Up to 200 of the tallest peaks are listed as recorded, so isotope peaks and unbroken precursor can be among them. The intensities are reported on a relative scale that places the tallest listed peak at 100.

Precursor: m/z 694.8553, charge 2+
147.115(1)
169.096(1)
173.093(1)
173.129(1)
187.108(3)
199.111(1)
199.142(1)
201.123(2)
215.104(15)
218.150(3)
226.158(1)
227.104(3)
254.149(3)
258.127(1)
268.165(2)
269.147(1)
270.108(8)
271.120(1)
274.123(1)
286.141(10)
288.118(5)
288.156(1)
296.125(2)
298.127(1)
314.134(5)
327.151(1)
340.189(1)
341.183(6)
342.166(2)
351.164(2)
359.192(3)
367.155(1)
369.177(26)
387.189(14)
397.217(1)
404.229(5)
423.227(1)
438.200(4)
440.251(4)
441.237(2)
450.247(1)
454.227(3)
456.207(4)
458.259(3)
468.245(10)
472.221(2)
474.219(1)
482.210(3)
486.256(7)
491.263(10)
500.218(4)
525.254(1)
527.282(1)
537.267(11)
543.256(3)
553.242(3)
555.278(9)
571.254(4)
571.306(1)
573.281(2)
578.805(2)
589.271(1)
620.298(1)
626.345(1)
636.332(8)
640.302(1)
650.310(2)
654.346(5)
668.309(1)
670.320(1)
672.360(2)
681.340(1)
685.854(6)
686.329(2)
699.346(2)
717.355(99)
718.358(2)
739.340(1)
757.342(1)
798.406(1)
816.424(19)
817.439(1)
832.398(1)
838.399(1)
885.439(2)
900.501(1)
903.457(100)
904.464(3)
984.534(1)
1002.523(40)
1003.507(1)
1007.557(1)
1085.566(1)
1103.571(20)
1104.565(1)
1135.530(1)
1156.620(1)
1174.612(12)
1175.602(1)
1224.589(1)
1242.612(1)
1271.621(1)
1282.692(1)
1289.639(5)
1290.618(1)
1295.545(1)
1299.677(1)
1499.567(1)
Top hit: VDATVSVPESWAK
Reliability: secure
PTMs: none; Calculated mass: 1387.6983 Da; Mass error: -1.7 ppm; Explained intensity: 83%; Measured neutral mass: 1387.696 Da
Annotated peaks:
y1 +K: 147.115
y2 +A: 218.150
y3 +W: 404.229
y4 +S: 491.263
y5 +E: 620.298
y6 +P: 717.355
y7 +V: 816.424
y8 +S: 903.457
y9 +V: 1002.523
y10 +T: 1103.571
y11 +A: 1174.612
y12 +D: 1289.639
b2 +VD: 215.104
b3 +A: 286.141
b4 +T: 387.189
b5 +V: 486.256
b6 +S: 573.281
b7 +V: 672.360
b12: 1242.612
y2-NH3: 201.123
y6-H2O: 699.346
y7-H2O: 798.406
y8-H2O: 885.439
y10-H2O: 1085.566
y11-H2O++: 578.805
y12-H2O: 1271.621
b4-H2O: 369.177
b5-H2O: 468.245
b6-H2O: 555.278
b7-H2O: 654.346
b12-H2O: 1224.589
a2: 187.108
a4: 359.192
a5: 458.259
parent-H2O++: 685.854
internal-AT: 173.093
internal-PE: 227.104
internal-DAT-H2O: 270.108
internal-DAT: 288.118
internal-TVS: 288.156
internal-PES-H2O: 296.125
internal-PES: 314.134
internal-PESW: 500.218
internal-PESWA: 571.254
y6 iso1: 718.358
y8 iso1: 904.464
y10 iso1: 1104.565

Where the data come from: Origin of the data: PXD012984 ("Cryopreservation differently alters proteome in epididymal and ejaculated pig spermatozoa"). Source species: Sus scrofa domesticus. The study compares the proteome of fresh and frozen-thawed boar spermatozoa taken from the cauda epididymis and from the ejaculate of the same boars, which differ in how well they survive freezing. Four sperm sources (fresh and frozen-thawed, epididymal and ejaculated) were quantified by SWATH with three technical replicates each. Experimental condition: material: spermatozoa. Digestion: trypsin. Spectra were acquired on TripleTOF 5600.